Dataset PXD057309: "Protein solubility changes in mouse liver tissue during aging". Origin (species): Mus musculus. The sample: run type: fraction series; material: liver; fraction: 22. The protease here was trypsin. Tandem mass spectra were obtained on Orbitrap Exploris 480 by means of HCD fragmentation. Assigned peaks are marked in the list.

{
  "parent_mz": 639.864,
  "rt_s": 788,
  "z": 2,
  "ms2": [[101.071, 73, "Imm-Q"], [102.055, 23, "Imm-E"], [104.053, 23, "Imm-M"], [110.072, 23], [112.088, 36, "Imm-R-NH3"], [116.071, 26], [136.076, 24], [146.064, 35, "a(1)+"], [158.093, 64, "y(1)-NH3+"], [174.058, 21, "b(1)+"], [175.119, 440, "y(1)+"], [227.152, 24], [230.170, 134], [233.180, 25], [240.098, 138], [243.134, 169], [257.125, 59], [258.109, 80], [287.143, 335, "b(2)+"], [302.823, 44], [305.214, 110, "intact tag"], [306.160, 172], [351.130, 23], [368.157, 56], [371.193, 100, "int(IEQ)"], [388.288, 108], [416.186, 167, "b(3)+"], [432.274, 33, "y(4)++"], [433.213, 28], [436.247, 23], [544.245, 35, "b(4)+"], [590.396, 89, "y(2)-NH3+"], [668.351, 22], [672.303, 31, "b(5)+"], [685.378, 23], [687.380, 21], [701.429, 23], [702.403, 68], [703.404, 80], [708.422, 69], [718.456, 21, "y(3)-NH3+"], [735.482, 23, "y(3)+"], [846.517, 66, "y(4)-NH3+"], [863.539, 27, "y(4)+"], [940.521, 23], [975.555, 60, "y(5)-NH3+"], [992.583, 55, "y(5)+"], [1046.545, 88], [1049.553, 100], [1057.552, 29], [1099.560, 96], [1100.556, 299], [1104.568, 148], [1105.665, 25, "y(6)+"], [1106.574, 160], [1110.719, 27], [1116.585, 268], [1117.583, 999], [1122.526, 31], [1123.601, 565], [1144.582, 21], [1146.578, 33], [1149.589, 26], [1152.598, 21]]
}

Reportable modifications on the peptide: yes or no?
Yes (acetylation on the N-terminus and a TMTpro tag on K6).

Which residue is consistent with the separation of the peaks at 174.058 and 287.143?
The separation is 113.085, consistent with leucine or isoleucine (L/I) at residue mass 113.084.

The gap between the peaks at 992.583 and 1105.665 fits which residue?
The separation is 113.082, consistent with leucine or isoleucine (L/I) at residue mass 113.084.

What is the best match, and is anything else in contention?
* [+42.0106]-MIEQQK[+304.2071]R - high

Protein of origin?
U5 small nuclear ribonucleoprotein 40 kDa protein (Snrnp40, Q6PE01), residues 1 to 7.